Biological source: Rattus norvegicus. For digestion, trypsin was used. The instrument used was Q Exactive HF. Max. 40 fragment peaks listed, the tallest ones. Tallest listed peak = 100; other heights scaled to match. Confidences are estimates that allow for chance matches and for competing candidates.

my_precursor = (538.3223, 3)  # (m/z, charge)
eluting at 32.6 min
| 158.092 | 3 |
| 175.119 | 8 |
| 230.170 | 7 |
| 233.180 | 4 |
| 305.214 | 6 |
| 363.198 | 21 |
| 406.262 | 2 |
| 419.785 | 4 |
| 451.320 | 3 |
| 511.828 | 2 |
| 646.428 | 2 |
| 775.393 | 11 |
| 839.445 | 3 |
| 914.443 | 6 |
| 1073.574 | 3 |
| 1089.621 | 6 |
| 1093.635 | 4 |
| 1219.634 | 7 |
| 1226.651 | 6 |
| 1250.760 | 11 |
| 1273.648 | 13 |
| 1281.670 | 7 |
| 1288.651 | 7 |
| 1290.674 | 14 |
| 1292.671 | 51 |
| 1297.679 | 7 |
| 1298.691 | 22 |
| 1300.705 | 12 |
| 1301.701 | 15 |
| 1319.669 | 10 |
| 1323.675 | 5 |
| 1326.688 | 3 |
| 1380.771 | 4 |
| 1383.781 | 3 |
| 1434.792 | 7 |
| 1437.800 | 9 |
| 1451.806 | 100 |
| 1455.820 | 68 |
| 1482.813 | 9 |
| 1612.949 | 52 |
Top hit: [TMTpro]-TK[TMTpro]PSLDSTR
Est. probability: 90%
Mods: a TMTpro tag on the N-terminus and a TMTpro tag on K2; Formula: C57[13C]14H123N15[15N]4O22; Theoretical neutral mass: 1611.9441 Da; Matched intensity: 22%; Backbone bonds with an ion: 5 of 8; Neutral mass: 1611.945 Da; Order not fixed by the main ion series: P3-S4, L5-D6, S7-T8
Assignments:
- 158.092: y1-NH3
- 175.119: y1
- 305.214: whole tag
- 363.198: y3
- 406.262: b1
- 419.785: b2^2
- 511.828: b4^2
- 775.393: y7
- 1250.760: b6
- 1612.949: parent